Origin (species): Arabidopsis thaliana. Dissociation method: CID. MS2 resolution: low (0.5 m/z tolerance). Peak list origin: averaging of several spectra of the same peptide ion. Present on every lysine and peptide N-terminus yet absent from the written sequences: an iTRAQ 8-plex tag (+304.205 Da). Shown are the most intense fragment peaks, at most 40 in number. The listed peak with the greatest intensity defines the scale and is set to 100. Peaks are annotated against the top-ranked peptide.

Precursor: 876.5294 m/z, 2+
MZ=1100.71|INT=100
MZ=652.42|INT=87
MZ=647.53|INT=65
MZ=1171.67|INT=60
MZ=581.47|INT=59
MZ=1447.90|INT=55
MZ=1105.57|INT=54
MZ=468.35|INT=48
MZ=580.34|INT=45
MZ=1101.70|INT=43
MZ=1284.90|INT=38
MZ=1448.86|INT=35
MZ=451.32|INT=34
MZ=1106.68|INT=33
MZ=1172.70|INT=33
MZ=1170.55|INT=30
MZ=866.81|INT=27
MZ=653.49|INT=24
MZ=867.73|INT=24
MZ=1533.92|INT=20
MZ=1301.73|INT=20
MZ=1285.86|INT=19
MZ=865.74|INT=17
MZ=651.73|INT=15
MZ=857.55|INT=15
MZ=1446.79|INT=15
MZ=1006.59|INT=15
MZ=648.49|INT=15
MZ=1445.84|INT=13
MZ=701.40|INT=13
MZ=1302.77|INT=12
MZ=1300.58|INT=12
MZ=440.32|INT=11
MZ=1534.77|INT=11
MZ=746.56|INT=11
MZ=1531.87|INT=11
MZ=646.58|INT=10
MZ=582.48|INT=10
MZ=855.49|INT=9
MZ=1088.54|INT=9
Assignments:
451.32,y1
647.53,y3
746.56,y4
1100.71,y7
1171.67,y8
1284.90,y9
468.35,b1
581.47,b2
652.42,b3
1006.59,b6
1105.57,b7
1301.73,b9
857.55,y5-17
1088.54,b7-17
440.32,a1
582.48,b2 13C
648.49,y3 13C
653.49,b3 13C
1101.70,y7 13C
1106.68,b7 13C
1172.70,y8 13C
1285.86,y9 13C
1302.77,b9 13C
Leading candidate: YIAPEQVPVK
Confidence: firm, 99%
Other contenders: none in contention
Modifications: only the fixed ones
Formula: C68[13C]14H134N18[15N]2O21
Monoisotopic mass: 1751.0443 Da
Share of listed intensity explained: 69%
Bond coverage: 6 of 9
Taxon: Arabidopsis thaliana
Order taken from the database: P4-Q6, P8-V9